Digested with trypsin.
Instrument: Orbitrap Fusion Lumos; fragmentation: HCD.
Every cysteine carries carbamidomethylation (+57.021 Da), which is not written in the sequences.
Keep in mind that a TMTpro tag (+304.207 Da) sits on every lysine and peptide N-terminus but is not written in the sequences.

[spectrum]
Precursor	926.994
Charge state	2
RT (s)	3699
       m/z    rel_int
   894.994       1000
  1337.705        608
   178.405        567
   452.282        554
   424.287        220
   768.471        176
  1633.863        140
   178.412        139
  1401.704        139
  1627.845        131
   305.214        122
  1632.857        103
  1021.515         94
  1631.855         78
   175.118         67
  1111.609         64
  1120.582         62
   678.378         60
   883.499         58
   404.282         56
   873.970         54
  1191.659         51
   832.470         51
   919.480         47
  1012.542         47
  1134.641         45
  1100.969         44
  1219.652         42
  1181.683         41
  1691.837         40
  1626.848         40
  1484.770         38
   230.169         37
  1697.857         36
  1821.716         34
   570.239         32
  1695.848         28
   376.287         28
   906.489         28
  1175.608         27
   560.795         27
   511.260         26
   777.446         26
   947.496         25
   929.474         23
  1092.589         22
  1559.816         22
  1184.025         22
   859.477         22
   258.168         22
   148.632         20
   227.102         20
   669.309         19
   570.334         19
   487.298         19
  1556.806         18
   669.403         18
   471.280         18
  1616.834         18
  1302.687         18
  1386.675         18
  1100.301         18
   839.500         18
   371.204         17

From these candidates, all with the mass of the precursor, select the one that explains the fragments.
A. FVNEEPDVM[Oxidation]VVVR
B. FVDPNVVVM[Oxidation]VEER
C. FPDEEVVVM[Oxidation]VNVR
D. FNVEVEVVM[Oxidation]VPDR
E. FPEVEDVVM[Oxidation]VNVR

(E)
b and y ions matched in the spectrum: 3 for A, 3 for B, 8 for C, 3 for D and 13 for E.

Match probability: 99%
Peaks accounted for: 175.118 y_1+, 487.298 y_4+, 832.470 y_7+, 947.496 y_8+, 1175.608 y_10+, 1401.704 y_12+, 452.282 b_1+, 678.378 b_3+, 777.446 b_4+, 906.489 b_5+, 1021.515 b_6+, 1120.582 b_7+, 1219.652 b_8+, 371.204 y_3-NH3+, 570.334 y_5-CH4SO+, 669.403 y_6-CH4SO+, 768.471 y_7-CH4SO+, 883.499 y_8-CH4SO+, 1012.542 y_9-CH4SO+, 1111.609 y_10-CH4SO+, 1337.705 y_12-CH4SO+, 1302.687 b_9-CH4SO+, 424.287 a_1+, 1092.589 a_7+, 1191.659 a_8+, 894.994 precursor-CH4SO++, 570.239 int. PEVED, 669.309 int. PEVEDV, 305.214 whole tag